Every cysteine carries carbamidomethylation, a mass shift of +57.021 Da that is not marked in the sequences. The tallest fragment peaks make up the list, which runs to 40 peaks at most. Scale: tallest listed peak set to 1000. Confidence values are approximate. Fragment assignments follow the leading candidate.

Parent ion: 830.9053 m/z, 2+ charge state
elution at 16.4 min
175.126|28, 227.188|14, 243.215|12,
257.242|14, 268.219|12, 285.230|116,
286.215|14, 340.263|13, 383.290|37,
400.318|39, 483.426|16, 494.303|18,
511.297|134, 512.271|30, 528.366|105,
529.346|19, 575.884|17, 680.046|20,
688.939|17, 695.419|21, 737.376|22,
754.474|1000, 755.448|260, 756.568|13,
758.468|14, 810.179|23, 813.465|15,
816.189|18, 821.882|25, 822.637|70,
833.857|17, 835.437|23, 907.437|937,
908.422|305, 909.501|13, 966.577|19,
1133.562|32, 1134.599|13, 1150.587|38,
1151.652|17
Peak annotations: 907.44 is b9
Shortlist:
- AGRPEPSPDPEQPAGR (0.60)
Neutral mass: 1659.796 Da

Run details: Recorded for this sample: run type: standard. MS/MS fragmentation: HCD. Source: synthetic peptides.